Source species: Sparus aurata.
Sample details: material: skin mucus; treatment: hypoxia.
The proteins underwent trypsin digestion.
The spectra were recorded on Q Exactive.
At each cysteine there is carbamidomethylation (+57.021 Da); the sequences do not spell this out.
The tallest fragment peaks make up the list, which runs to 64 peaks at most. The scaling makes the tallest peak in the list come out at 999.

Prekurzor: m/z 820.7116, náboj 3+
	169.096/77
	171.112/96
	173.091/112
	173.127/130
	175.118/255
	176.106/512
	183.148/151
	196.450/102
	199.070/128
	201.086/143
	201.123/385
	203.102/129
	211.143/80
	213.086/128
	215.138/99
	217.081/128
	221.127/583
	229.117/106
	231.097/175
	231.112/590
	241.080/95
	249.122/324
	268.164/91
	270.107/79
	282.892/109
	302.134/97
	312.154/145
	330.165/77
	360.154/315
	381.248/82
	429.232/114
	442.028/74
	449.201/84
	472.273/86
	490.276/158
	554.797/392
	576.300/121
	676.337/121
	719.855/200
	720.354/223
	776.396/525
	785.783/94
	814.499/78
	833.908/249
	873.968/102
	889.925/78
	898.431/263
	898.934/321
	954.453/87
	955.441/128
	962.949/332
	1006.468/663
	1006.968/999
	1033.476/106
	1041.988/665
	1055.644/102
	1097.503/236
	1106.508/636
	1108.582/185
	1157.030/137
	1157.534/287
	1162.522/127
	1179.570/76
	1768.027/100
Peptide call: FTEASEEDISQDEPYLQFRR
Estimated confidence: confident, 99%
Modifications: none | Molecular formula: C107H158N28O39 | Precursor mass error: -4.5 ppm | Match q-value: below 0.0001 | Source protein: FERM domain-containing protein 8 (FRMD8, A0A671U5U7) | Protein positions: 110-129 | Taxon: Sparus aurata | Residues the ladder does not order: Q11-D12, P14-R19
Fragment ions: 175.118 [y1 +R], 490.276 [y7++], 1108.582 [y8 +E], 554.797 [y8++], 676.337 [y10++ +QD], 719.855 [y11++ +S], 776.396 [y12++ +I], 833.908 [y13++ +D], 898.431 [y14++ +E], 962.949 [y15++ +E], 1006.468 [y16++ +S], 1041.988 [y17++ +A], 1106.508 [y18++ +E], 1157.030 [y19++ +T], 249.122 [b2 +FT], 449.201 [b4 +EA], 889.925 [y14-NH3++], 1033.476 [y17-NH3++], 1097.503 [y18-H2O++], 231.112 [b2-H2O], 360.154 [b3-H2O], 221.127 [a2], 173.091 [int EA-CO], 173.127 [int IS-CO], 199.070 [int SE-H2O], 201.086 [int EA], 201.123 [int IS], 203.102 [int TE-CO], 213.086 [int TE-H2O], 217.081 [int SE], 229.117 [int DI], 231.097 [int TE], 302.134 [int TEA], 720.354 [y11++ 13C], 898.934 [y14++ 13C], 1006.968 [y16++ 13C], 1157.534 [y19++ 13C]